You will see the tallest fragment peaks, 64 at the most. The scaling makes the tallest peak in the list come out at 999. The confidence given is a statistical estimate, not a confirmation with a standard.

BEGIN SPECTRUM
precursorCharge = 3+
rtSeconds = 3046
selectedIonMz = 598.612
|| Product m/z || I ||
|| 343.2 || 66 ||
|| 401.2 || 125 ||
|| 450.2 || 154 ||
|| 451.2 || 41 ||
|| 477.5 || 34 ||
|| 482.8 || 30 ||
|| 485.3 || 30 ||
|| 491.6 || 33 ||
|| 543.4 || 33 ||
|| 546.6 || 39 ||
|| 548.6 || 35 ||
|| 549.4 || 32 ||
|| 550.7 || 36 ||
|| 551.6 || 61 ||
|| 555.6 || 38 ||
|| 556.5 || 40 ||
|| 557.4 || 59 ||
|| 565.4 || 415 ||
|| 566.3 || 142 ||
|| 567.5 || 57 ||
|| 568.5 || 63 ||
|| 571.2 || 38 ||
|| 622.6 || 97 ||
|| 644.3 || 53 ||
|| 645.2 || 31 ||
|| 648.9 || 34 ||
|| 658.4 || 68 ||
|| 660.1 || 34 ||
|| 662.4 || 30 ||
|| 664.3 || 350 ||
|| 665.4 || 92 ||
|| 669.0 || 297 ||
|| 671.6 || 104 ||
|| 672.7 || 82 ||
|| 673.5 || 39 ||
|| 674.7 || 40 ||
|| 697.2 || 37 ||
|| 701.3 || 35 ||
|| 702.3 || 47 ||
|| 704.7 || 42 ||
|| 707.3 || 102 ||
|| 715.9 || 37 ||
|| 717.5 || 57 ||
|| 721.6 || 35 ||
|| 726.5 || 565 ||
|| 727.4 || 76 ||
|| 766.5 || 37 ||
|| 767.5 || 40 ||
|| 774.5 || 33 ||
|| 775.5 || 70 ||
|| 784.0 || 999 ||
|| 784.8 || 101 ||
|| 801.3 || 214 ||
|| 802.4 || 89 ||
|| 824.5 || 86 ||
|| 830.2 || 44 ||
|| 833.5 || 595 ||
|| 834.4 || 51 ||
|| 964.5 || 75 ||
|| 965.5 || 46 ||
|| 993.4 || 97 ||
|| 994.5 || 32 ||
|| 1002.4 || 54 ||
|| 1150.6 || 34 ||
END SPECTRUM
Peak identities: y3 +FQR at 450.2; y5 +VD at 664.3; y6 +H at 801.3; y6++ at 401.2; y7 +Y at 964.5; y7++ at 482.8; y8 +W at 1150.6; y10++ +GE at 669.0; y11++ +D at 726.5; y12++ +N[+0.9840] at 784.0; y13++ +V at 833.5; b3 +KVN[+0.9840] at 343.2; b6 +DGE at 644.3; b8 +WY at 993.4; y13-H2O++ at 824.5; y4 or b9++ at 565.4; y3 isotope at 451.2; y5 isotope at 665.4; y6 isotope at 802.4; y7 isotope at 965.5; b8 isotope at 994.5
Call: KVN[+0.9840]DGEWYHVDFQR
Probability correct: 0.99
Modifications: deamidation on N3
Formula: C81H112N22O25
Monoisotopic mass: 1792.8169 Da
Intensity explained: 67%
Cleavages seen: 9 of 13
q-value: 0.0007
Precursor neutral mass: 1792.814 Da
Order taken from the database: G5-E6, V10-D11, F12-R14

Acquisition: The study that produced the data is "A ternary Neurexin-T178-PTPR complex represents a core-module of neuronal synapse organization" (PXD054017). The study's record names Mus musculus and Rattus norvegicus. Digestion was done with trypsin. Fragmented using CID. MS2 resolution: low (0.5 m/z tolerance).